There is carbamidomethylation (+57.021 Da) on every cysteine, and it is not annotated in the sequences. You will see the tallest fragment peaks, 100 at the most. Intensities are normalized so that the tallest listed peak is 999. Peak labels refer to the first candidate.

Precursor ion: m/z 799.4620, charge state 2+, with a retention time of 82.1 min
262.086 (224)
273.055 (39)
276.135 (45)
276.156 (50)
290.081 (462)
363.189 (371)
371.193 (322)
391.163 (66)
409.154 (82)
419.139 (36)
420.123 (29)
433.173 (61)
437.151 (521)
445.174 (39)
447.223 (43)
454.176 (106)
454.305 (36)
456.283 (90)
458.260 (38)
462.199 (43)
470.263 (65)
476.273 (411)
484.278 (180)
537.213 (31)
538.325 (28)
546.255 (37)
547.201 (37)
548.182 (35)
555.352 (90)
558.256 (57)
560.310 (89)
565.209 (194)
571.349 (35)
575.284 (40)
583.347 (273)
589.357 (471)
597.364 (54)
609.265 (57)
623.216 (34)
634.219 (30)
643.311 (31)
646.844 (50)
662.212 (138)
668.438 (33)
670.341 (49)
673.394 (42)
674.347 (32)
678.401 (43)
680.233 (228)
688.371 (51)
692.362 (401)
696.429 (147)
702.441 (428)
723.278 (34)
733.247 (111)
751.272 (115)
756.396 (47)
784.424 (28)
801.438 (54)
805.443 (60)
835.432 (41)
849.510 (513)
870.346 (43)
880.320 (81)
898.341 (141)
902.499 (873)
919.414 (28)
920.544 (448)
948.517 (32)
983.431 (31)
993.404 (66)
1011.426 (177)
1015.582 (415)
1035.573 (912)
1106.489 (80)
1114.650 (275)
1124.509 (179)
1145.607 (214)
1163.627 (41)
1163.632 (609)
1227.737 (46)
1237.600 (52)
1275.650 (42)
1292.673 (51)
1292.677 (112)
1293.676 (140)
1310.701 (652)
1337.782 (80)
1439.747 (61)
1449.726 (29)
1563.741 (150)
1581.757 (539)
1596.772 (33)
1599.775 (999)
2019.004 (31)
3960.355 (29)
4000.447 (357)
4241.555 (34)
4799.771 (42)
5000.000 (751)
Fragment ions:
y6	692.362
y7 +L	805.443
y8 +P	902.499
y9 +L	1015.582
y10 +V	1114.650
y11 +I	1227.737
y12^2 +Q	678.401
b3 +LEQ	371.193
b4 +I	484.278
b5 +V	583.347
b6 +L	696.429
y6-H2O	674.347
y12-H2O	1337.782
a4	456.283
a5	555.352
a6	668.438
What it could be:
1) LEQIVLPLPGYDIK (confidence 99%)
Theoretical neutral mass: 1596.9127 Da; Precursor mass error: -2.0 ppm; Explained intensity: 20%; Backbone bonds with an ion: 7 of 13; Measured neutral mass: 1596.909 Da; Order taken from the database: L1-E2, P9-K14
Likely co-fragmented peptide: CEFQDAFLLISEK (2+, m/z 800.39): y2 276.156, b2 290.081, y3 363.189, b3 437.151, y4 476.273, b4 565.209, y5 589.357, b5 680.233, y6 702.441, b6 751.272, y7 849.510, b7 898.341, y8 920.544, b8 1011.426, y9 1035.573, b9 1124.509, y10 1163.632, b10 1237.600, y11 1310.701, y12 1439.747

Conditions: This one is from Adineta vaga. Experimental condition: material: whole animal soluble protein extract. Protease: trypsin. The peptides were measured on timsTOF Pro.